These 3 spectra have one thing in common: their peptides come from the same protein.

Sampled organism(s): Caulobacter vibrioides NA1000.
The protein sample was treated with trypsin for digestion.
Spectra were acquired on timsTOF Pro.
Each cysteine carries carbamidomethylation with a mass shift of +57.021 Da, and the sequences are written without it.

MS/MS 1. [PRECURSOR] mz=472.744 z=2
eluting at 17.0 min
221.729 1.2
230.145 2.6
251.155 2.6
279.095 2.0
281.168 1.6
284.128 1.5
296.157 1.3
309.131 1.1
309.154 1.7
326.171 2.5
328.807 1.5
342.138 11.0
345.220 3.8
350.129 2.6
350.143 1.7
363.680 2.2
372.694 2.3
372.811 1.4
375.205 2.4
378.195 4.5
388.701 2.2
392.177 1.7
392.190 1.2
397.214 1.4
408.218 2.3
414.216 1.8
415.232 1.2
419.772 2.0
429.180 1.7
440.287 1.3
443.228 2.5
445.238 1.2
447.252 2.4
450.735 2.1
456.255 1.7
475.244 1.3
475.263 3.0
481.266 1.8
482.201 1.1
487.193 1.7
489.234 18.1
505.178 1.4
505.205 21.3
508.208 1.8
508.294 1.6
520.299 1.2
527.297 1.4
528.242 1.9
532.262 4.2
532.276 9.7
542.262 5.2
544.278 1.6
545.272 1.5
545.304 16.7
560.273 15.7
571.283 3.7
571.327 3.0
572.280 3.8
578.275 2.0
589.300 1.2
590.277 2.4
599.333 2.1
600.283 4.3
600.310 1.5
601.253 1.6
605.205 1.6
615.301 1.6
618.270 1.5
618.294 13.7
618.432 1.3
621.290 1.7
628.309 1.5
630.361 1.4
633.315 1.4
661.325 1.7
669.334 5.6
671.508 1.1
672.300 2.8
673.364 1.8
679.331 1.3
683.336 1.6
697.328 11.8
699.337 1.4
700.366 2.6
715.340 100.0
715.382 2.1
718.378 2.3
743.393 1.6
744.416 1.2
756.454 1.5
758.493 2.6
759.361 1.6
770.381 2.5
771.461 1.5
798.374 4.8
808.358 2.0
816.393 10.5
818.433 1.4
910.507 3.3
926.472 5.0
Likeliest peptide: KTPLYDAH, high, 99%
Annotation: 715.340 = y6; 505.205 = y4; 489.234 = int(PLYD); 560.273 = int(PLYDA); 618.294 = y5; 697.328 = y6-18; 342.138 = y3; 816.393 = y7; 798.374 = y7-18; 600.283 = y5-18; 230.145 = b2; 700.366 = b6-18; 718.378 = b6; 487.193 = y4-18; 440.287 = b4

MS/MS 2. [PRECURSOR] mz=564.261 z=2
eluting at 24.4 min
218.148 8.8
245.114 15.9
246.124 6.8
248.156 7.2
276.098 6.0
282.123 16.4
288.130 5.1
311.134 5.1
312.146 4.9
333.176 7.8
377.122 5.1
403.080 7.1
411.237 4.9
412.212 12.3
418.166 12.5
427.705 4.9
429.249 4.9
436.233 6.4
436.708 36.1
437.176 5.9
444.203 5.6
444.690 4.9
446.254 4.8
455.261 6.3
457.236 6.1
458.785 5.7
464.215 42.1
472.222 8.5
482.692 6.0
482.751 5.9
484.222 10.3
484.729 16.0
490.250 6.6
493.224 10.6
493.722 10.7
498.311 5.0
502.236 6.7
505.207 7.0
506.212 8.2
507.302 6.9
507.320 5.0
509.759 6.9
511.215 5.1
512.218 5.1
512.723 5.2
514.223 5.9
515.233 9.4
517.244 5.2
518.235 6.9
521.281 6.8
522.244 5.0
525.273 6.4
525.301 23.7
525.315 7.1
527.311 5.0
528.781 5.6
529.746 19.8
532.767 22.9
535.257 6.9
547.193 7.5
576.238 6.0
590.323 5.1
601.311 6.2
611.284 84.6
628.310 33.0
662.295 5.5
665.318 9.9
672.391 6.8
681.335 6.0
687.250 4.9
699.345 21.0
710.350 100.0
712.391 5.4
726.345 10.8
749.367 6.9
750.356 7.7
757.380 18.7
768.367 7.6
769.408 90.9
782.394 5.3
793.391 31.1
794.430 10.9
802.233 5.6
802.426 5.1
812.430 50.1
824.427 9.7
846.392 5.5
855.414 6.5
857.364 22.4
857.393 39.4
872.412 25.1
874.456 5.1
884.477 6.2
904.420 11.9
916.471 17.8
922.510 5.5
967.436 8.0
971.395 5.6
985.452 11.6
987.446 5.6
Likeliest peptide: AAQM[Oxidation]VFMDAK, high, 99%
Annotation: 710.350 = y6; 611.284 = y5; 464.215 = y4; 857.393 = y7; 793.391 = y7-64; 985.452 = y8; 493.722 = y8(2+)+i; 493.224 = y8(2+); 484.222 = y8-18(2+); 218.148 = y2; 967.436 = y8-18; 333.176 = y3; 517.244 = b5

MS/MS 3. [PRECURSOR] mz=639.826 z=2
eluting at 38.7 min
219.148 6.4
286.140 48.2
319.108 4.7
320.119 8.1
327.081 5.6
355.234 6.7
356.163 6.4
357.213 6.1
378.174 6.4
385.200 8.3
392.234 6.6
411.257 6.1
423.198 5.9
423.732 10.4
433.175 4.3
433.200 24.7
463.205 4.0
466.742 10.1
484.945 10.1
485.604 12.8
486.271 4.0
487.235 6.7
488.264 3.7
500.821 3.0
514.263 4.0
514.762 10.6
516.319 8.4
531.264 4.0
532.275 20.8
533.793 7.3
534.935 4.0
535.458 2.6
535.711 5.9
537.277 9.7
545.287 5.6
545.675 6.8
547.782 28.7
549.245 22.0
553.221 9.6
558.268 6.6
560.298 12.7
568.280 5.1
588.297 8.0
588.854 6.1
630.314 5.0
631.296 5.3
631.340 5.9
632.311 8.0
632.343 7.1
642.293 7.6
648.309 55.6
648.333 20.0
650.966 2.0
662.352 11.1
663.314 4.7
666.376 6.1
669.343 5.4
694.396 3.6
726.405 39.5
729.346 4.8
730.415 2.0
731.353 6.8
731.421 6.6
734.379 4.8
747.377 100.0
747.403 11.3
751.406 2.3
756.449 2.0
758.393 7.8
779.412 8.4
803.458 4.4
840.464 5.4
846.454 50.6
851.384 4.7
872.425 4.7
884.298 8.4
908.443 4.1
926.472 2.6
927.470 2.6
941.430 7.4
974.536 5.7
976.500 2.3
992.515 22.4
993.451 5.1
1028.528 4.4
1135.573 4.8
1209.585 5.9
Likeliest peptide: DGLFVVVNGACK, high, 99%
Annotation: 747.377 = y7; 648.309 = y6; 846.454 = y8; 286.140 = b3; 433.200 = b4; 549.245 = y5; 532.275 = b5; 423.732 = y8(2+); 378.174 = y3; 631.340 = b6; 545.287 = y10-17(2+); 631.296 = y6-17; 514.263 = b5-18; 976.500 = y9-17; 730.415 = b7

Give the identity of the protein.
aminomethyltransferase (gcvT, A0A0H3CD57).

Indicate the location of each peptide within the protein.
KTPLYDAH (13-20), DGLFVVVNGACK (116-127), AAQMVFMDAK (171-180).

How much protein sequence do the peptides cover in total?
30 of the 375 residues, or 8%.